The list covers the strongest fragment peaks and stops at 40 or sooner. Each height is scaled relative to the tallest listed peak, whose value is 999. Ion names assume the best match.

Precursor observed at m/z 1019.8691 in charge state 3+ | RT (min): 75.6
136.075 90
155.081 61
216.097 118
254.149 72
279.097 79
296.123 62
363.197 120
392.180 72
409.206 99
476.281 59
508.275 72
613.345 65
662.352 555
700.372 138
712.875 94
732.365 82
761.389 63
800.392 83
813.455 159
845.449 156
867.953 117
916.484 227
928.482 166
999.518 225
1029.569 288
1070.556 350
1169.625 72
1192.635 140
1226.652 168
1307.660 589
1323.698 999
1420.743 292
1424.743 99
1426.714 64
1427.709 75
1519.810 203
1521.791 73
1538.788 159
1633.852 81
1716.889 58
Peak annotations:
136.08 imm Y
155.08 int(PG)
216.10 int(NT)
254.15 int(PGV)
279.10 b3-NH3
296.12 b3
363.20 y3
392.18 b4-NH3
409.21 b4
476.28 y4
508.28 b5
613.35 y5
662.35 y13²⁺
700.37 y6
712.88 y14²⁺
732.37 b7
761.39 y15-NH3²⁺
813.46 y7
845.45 b8
867.95 b16²⁺
916.48 b9
928.48 y8
999.52 y9
1029.57 b10
1070.56 y10
1169.63 y11
1192.64 b11
1226.65 y12
1307.66 b12
1323.70 y13
1420.74 b13
1424.74 y14
1519.81 b14
1538.79 y15
1633.85 b15
1716.89 b16-H2O
Ranking: {"(-17.03)-QSPLVSHLALYDIVNTPGVAADLSHISTR": "99%"}
Monoisotopic mass: 3056.5931 Da | Mass error: -2.5 ppm | Matched intensity: 96% | Bond coverage: 23 of 28 | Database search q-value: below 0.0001 | Neutral mass: 3056.585 Da

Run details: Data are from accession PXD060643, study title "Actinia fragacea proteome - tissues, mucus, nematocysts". The sample comes from Actinia fragacea. Sample details: material: nematocysts; extract: SDT buffer protein extract, trypsin digest. Proteins were cut into peptides with trypsin. The peptides were measured on Q Exactive HF.